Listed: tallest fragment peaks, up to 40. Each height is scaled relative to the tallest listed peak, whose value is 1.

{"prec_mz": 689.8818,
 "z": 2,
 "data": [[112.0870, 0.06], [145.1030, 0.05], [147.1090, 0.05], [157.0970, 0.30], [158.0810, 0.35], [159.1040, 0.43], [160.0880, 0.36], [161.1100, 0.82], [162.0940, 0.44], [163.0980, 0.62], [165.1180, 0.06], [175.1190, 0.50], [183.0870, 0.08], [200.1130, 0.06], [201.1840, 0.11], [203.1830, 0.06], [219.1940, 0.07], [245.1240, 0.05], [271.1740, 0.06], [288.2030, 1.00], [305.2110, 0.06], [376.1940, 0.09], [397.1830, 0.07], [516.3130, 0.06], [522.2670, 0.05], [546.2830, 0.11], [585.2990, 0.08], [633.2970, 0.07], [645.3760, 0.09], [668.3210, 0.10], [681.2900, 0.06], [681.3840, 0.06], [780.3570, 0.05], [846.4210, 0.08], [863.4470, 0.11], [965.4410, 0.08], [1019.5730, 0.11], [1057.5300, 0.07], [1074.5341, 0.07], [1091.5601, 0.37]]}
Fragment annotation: y1 at 175.1190; y2 at 288.2030; y4 at 516.3130; b5 at 863.4470; b7 at 1091.5601; b7++ at 546.2830; y2-NH3 at 271.1740; b5-NH3 at 846.4210; b7-NH3 at 1074.5341; R-NH3 immonium at 112.0870; tag ion at 305.2110
Possible peptides:
  [iTRAQ8plex]-SAREDIDLR [90%]
Modified residues: an iTRAQ 8-plex tag on the N-terminus
Chemical formula: C50[13C]7H99N18[15N]O20
Theoretical neutral mass: 1377.7519 Da
Error: -2.1 ppm
Bonds covered: 3 of 8
Protein: Oxidoreductase (PHATRDRAFT_17487, B7FPF9)
Order taken from the database: S1-D5, I6-D7

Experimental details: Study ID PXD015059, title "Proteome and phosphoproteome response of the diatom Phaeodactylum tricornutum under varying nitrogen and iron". Sample from Phaeodactylum tricornutum. Sample details: material: cells. The digest was prepared with trypsin. The mass spectrometer was LTQ Orbitrap Velos.